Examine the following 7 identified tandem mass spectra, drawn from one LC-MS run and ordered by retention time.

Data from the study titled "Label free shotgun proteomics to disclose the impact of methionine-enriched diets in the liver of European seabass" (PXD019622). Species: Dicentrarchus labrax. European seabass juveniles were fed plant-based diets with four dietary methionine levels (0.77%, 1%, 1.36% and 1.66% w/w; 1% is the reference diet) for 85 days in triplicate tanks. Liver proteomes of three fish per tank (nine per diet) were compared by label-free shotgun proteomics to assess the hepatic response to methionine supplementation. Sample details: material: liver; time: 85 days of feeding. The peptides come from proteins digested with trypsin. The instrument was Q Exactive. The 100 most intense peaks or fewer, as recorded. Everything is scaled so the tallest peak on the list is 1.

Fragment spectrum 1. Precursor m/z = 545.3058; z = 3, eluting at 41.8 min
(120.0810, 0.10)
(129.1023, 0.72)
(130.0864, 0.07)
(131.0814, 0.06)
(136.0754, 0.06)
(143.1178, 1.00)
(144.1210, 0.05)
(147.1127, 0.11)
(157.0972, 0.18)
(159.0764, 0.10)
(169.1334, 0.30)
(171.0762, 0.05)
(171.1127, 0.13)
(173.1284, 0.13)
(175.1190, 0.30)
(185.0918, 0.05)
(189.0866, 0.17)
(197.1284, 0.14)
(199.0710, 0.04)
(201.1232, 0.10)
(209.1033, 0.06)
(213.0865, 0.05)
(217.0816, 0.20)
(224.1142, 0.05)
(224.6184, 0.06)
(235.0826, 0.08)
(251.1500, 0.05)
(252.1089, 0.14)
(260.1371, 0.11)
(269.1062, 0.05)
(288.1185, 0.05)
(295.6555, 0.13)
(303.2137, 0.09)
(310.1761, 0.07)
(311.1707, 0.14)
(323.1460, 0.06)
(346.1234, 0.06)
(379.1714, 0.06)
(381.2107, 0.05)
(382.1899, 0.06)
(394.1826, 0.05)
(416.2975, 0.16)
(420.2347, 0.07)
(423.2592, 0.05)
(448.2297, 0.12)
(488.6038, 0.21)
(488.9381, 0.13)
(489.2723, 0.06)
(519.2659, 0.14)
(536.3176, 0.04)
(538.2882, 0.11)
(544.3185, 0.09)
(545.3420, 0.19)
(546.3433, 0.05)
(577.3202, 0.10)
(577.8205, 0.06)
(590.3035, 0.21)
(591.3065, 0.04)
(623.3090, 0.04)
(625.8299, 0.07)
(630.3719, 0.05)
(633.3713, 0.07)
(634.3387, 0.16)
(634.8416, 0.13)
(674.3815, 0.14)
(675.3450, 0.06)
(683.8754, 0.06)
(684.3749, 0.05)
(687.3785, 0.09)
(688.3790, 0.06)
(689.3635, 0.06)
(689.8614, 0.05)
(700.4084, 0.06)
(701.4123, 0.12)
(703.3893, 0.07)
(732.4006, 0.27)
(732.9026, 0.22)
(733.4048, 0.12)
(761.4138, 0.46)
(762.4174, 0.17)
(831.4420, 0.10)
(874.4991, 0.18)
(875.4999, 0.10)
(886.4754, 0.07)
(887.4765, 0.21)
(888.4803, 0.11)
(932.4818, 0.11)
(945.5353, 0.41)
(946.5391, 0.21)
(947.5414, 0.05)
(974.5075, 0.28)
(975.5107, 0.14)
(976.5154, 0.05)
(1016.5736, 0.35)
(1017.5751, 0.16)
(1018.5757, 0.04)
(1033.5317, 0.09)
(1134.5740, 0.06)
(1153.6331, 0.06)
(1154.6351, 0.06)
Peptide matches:
- GLPVNHAALSEELKR [secure, 99%]
Marked peaks:
mz,ion
143.1178,a2
761.4138,y6
945.5353,y8
1016.5736,y9
175.1190,y1
732.4006,y13^2
732.9026,y13^2 M+1
946.5391,y8 M+1
590.3035,internal PVNHAA
488.6038,y13^3
874.4991,y7
762.4174,y6 M+1
1017.5751,y9 M+1
634.3387,y11^2
416.2975,y3
674.3815,y5
311.1707,internal PVN
519.2659,internal PVNHA
634.8416,y11^2 M+1
488.9381,y13^3 M+1
171.1127,b2
733.4048,y13^2 M+2
448.2297,internal PVNH
577.3202,y10^2
875.4999,y7 M+1
303.2137,y2
625.8299,y11-NH3^2
1153.6331,y10
489.2723,y13^3 M+2
346.1234,internal SEE
683.8754,y12^2
577.8205,y10^2 M+1
323.1460,internal NHA
1154.6351,y10 M+1
684.3749,y12^2 M+1
381.2107,y6^2
144.1210,a2 M+1
394.1826,internal NHAA
947.5414,y8 M+2
591.3065,internal PVNHAA M+1
1018.5757,y9 M+2

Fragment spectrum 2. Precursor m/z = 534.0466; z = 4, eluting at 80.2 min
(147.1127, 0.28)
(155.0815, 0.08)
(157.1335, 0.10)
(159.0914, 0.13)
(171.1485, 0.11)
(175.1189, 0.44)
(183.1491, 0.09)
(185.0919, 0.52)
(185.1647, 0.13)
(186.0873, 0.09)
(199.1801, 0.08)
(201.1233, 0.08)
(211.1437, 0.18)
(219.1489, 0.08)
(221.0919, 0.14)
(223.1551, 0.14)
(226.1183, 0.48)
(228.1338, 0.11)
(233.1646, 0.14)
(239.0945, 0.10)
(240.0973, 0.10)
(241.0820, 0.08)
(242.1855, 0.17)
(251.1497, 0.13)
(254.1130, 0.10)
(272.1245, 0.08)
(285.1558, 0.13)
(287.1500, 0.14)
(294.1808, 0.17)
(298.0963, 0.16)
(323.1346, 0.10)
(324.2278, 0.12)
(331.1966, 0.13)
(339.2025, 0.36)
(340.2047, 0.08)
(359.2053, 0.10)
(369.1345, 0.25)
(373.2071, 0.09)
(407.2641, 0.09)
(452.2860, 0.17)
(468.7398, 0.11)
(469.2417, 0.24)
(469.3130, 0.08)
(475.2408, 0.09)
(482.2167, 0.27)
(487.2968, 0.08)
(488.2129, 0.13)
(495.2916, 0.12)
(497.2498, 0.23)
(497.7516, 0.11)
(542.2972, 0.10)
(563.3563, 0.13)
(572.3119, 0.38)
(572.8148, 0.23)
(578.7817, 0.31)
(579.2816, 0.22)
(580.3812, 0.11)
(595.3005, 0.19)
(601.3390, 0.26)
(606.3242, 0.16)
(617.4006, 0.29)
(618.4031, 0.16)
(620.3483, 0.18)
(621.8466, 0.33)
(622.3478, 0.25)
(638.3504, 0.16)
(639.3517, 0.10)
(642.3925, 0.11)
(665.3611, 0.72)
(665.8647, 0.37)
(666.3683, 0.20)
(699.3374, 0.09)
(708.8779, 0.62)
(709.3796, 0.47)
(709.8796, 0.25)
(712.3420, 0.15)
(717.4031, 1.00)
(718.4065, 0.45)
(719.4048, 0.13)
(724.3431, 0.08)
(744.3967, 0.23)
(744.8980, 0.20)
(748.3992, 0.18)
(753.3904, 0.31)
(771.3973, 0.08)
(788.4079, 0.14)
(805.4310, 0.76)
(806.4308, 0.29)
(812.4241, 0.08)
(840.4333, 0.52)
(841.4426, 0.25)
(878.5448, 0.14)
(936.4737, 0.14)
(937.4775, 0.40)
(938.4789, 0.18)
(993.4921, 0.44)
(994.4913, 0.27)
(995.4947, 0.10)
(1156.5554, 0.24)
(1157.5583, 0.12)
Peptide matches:
- LKPQLLQGVYGMGFNRPSK [secure, 99%]
Marked peaks:
mz,ion
805.4310,y7
993.4921,y9
339.2025,internal PQL
578.7817,y10^2
806.4308,y7 M+1
147.1127,y1
994.4913,y9 M+1
601.3390,y5
1156.5554,y10
497.2498,y9^2
579.2816,y10^2 M+1
452.2860,internal PQLL
242.1855,b2
712.3420,y13-NH3^2
788.4079,y7-NH3
936.4737,y8
878.5448,b8
331.1966,y3
285.1558,internal QGV
563.3563,b5-NH3
1157.5583,y10 M+1
468.7398,y8^2
580.3812,b5
497.7516,y9^2 M+1
995.4947,y9 M+2
475.2408,internal GFNR
340.2047,internal PQL M+1
487.2968,y4

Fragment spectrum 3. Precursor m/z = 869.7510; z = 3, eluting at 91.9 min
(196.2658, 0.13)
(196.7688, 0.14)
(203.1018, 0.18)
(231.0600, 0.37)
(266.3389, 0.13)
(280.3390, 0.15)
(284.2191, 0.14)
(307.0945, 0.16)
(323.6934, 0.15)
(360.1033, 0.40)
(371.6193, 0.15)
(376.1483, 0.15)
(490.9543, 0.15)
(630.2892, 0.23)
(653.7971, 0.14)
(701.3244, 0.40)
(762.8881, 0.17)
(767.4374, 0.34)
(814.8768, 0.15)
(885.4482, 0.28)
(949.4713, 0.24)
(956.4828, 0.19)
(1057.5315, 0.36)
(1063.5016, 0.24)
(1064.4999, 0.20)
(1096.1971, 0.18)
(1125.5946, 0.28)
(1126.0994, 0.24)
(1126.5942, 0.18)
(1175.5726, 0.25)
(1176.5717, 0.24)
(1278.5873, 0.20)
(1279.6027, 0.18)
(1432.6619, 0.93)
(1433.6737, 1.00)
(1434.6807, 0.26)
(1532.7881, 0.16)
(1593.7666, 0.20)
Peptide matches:
- KQSQSSQQSSVPDYTAALAEYYR [probable, 90%]
Marked peaks:
mz,ion
1433.6737,y12 M+1
1432.6619,y12
701.3244,y5
1057.5315,y9
885.4482,y7
1434.6807,y12 M+2
1175.5726,b11
1176.5717,b11 M+1
630.2892,y4
956.4828,y8
376.1483,internal PDY

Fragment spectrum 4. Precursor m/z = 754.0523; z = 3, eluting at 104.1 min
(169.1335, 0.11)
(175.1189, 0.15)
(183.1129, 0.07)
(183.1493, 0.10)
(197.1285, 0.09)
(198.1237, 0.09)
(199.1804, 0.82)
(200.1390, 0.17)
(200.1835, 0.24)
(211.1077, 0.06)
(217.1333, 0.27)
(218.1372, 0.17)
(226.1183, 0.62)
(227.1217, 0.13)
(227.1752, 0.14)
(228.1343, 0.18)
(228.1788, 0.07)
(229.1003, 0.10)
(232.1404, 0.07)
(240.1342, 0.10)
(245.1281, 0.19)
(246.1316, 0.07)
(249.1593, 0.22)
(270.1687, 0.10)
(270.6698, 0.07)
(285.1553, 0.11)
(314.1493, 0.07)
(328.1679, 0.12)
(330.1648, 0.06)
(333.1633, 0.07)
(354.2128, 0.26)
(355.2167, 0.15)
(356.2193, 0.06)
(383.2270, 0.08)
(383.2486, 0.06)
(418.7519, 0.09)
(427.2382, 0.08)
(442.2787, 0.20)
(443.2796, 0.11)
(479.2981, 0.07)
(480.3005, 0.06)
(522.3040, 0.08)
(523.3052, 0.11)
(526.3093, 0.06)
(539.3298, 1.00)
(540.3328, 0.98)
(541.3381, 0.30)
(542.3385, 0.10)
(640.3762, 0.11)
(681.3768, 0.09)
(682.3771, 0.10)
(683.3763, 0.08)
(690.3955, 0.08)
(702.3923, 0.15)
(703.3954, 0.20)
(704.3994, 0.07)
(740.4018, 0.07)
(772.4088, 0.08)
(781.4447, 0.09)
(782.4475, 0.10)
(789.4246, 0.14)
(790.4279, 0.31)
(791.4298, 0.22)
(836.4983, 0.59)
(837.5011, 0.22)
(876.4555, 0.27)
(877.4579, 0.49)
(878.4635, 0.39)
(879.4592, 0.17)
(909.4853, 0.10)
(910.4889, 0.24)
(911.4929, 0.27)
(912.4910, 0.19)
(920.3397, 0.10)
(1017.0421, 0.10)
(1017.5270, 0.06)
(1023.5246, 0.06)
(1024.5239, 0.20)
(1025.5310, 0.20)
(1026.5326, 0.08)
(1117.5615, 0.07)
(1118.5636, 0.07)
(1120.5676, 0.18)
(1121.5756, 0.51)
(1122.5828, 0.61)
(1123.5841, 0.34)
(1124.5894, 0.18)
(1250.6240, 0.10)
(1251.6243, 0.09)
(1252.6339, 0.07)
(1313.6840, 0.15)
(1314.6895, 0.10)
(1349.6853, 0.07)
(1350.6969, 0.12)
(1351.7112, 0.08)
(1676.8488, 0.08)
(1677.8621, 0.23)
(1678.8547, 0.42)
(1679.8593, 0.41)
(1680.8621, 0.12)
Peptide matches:
- NLGVVM[+15.9949]DTTPVTFEDVTIHR [probable, 90%]
Marked peaks:
mz,ion
228.1343,b2
200.1390,a2
175.1189,y1
1313.6840,y11
285.1553,b3
1314.6895,y11 M+1
1118.5636,y9 M+1
1117.5615,y9
740.4018,y6
526.3093,y4
211.1077,b2-NH3

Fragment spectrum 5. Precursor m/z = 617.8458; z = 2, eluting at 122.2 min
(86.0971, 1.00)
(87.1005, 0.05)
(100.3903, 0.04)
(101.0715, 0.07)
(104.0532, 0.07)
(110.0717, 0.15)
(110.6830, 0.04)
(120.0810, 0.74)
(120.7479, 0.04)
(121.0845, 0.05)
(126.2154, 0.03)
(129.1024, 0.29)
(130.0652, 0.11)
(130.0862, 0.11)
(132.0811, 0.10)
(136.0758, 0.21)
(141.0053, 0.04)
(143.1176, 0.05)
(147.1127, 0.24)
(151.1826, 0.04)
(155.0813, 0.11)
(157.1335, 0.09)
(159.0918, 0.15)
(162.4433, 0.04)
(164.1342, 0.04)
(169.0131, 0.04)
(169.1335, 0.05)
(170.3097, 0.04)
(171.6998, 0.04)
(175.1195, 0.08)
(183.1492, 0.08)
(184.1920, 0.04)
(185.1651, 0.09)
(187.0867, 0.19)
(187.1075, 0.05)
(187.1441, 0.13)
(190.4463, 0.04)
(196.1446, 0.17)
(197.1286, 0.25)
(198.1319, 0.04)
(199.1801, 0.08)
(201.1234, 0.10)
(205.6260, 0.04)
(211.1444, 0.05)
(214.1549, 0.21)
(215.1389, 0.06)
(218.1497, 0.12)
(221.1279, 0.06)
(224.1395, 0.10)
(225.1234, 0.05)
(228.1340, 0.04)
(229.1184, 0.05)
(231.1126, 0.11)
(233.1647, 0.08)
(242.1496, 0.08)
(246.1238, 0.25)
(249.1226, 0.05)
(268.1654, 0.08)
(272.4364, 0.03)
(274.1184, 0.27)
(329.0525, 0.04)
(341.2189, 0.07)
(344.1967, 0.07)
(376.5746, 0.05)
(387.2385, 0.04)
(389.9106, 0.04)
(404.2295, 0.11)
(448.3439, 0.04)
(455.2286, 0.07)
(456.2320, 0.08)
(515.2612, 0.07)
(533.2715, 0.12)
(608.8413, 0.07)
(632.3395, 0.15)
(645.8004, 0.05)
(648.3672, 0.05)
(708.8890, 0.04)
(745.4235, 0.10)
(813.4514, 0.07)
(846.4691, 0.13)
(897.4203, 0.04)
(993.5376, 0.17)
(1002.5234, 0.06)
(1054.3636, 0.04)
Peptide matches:
- QLFTLVEWAK [secure, 99%]
Marked peaks:
mz,ion
86.0971,immonium L/I
120.0810,immonium F
129.1024,y1-H2O
197.1286,internal TL-H2O
147.1127,y1
214.1549,a2
993.5376,y8
159.0918,immonium W
632.3395,y5
846.4691,y7
187.1441,internal TL-CO
218.1497,y2
533.2715,y4
130.0862,y1-NH3
404.2295,y3
231.1126,internal FT-H2O
745.4235,y6
224.1395,b2-H2O
201.1234,y2-NH3
242.1496,b2
101.0715,a1
813.4514,b7-H2O
515.2612,y4-H2O
608.8413,precursor-H2O^2
215.1389,internal TL
221.1279,internal FT-CO
229.1184,internal VE
225.1234,b2-NH3
249.1226,internal FT
87.1005,immonium L/I M+1
121.0845,immonium F M+1
198.1319,internal TL-H2O M+1

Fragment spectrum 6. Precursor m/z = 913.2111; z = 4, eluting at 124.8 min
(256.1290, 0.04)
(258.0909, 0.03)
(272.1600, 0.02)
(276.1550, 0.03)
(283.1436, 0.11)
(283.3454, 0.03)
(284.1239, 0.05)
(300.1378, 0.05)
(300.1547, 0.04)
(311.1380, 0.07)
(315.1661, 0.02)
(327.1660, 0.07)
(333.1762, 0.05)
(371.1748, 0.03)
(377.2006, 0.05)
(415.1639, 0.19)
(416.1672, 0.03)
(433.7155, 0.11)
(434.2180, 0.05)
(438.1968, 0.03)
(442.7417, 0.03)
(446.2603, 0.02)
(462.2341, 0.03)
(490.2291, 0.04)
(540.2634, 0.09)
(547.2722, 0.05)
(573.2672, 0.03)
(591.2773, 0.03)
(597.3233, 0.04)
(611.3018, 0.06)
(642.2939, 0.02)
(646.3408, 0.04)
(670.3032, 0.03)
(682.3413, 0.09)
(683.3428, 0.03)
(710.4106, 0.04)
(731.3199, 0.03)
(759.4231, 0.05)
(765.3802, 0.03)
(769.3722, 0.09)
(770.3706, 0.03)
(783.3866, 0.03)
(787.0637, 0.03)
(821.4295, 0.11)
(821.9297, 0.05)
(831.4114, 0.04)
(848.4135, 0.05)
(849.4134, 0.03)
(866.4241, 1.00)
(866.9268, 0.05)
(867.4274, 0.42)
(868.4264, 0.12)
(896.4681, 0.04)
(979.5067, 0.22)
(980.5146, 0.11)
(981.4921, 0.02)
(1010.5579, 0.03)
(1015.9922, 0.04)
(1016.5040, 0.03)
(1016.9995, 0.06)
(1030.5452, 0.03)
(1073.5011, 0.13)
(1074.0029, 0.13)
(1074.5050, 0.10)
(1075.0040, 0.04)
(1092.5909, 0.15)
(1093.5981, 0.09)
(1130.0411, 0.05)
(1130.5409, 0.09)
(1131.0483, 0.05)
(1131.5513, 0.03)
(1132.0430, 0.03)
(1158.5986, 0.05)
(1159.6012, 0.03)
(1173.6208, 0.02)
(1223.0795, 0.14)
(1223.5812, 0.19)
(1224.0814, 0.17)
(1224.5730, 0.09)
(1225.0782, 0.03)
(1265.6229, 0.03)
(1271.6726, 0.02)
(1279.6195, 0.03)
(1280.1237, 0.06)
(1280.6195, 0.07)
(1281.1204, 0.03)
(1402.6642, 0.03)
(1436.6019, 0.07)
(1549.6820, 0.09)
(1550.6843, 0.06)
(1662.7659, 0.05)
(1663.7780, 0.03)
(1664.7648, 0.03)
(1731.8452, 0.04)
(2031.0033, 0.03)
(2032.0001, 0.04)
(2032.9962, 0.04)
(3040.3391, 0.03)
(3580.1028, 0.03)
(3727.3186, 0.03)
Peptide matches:
- ADLPEGSLIIYQGHHGDVGAPMADIILPSAAYTEK [secure, 99%]
Marked peaks:
mz,ion
866.4241,y8
867.4274,y8 M+1
979.5067,y9
1223.5812,b24^2 M+1
415.1639,internal PMAD
1224.0814,b24^2 M+2
1092.5909,y10
1223.0795,b24^2
868.4264,y8 M+2
980.5146,y9 M+1
433.7155,y8^2
1093.5981,y10 M+1
769.3722,y7
1130.5409,b22^2 M+1
540.2634,y4
682.3413,y6
1224.5730,b24^2 M+3
1280.6195,b25^2 M+2
327.1660,internal PSAA
1280.1237,b25^2 M+1
611.3018,y5
848.4135,y8-H2O
1130.0411,b22^2
284.1239,internal PEG
1131.0483,b22^2 M+2
300.1378,internal APM
377.2006,y3
434.2180,y8^2 M+1
597.3233,internal PEGSLI
2032.0001,b20 M+1
896.4681,b9
300.1547,b3
2032.9962,b20 M+2
1015.9922,b20^2
490.2291,internal PSAAY
256.1290,internal PSA
1131.5513,b22^2 M+3
783.3866,b8
276.1550,y2
849.4134,y8-H2O M+1
416.1672,internal PMAD M+1
591.2773,internal PSAAYT
1279.6195,b25^2
462.2341,internal IYQG
683.3428,y6 M+1
2031.0033,b20
765.3802,b8-H2O
670.3032,b7
770.3706,y7 M+1
371.1748,internal APMA
1281.1204,b25^2 M+3
981.4921,y19^2
272.1600,a3

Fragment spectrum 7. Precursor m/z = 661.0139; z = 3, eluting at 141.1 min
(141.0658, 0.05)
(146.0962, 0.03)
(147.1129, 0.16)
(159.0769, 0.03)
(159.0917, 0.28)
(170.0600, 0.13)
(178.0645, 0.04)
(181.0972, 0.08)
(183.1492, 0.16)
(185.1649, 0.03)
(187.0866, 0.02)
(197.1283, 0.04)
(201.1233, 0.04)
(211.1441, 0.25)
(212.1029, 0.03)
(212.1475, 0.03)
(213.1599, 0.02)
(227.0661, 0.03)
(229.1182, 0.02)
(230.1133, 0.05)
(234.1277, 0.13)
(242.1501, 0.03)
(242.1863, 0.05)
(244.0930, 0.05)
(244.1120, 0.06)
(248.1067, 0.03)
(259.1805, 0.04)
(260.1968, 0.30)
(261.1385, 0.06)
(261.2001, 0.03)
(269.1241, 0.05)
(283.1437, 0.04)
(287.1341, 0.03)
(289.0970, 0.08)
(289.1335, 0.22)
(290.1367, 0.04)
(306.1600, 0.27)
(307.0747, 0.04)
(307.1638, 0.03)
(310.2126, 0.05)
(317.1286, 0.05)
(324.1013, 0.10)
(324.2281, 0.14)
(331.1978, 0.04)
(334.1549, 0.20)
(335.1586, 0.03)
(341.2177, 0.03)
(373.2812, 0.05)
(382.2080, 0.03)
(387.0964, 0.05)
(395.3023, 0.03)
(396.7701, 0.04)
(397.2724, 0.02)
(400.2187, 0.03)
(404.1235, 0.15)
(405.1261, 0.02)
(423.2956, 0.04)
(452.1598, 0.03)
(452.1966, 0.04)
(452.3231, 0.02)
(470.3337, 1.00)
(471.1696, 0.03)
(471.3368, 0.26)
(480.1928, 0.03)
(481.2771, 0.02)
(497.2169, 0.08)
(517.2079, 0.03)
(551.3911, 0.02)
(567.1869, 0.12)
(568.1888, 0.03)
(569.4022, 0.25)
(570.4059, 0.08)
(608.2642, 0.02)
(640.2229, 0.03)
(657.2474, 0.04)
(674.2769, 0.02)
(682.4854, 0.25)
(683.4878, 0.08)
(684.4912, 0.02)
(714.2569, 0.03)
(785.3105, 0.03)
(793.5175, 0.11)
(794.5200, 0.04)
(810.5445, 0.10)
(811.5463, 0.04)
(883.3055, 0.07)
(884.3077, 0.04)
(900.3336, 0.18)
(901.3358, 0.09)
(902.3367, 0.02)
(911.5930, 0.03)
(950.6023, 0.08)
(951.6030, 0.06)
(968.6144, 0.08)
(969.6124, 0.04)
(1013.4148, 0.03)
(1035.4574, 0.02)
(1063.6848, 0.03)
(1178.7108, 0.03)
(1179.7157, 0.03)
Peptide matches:
- WFYC[+57.0215]QDLGTQLVPIIK [secure, 99%]
Marked peaks:
mz,ion
470.3337,y4
260.1968,y2
159.0917,immonium W
306.1600,a2
471.3368,y4 M+1
211.1441,internal PI
682.4854,y6
569.4022,y5
334.1549,b2
900.3336,b6
147.1129,y1
183.1492,internal PI-CO
404.1235,internal C[+57.0215]QD
324.2281,internal PII
567.1869,internal YC[+57.0215]QD
793.5175,y7-NH3
810.5445,y7
324.1013,internal YC[+57.0215]
901.3358,b6 M+1
683.4878,y6 M+1
950.6023,y9-H2O
289.0970,internal C[+57.0215]Q
570.4059,y5 M+1
968.6144,y9
497.2169,b3
883.3055,b6-NH3
951.6030,y9-H2O M+1
310.2126,internal LVP
141.0658,internal GT-H2O
269.1241,internal GTQ-H2O
244.0930,internal QD
373.2812,y3
242.1863,y2-H2O
230.1133,internal TQ
423.2956,internal LVPI
197.1283,internal VP
657.2474,b4
884.3077,b6-NH3 M+1
969.6124,y9 M+1
811.5463,y7 M+1
794.5200,y7-NH3 M+1
201.1233,internal DL-CO
471.1696,internal FYC[+57.0215]
568.1888,internal YC[+57.0215]QD M+1
159.0769,internal GT
341.2177,internal QLV
335.1586,b2 M+1
242.1501,internal QL
400.2187,internal LGTQ
307.1638,a2 M+1
1063.6848,y10-H2O
212.1029,internal TQ-H2O
785.3105,b5
1178.7108,y11-H2O
212.1475,internal PI M+1
287.1341,internal GTQ
517.2079,internal C[+57.0215]QDL
185.1649,internal LV-CO
911.5930,y8
1013.4148,b7
1179.7157,y11-H2O M+1
261.2001,y2 M+1
452.1598,internal YC[+57.0215]Q
405.1261,internal C[+57.0215]QD M+1
684.4912,y6 M+2
452.3231,y4-H2O
902.3367,b6 M+2
229.1182,internal DL
213.1599,internal LV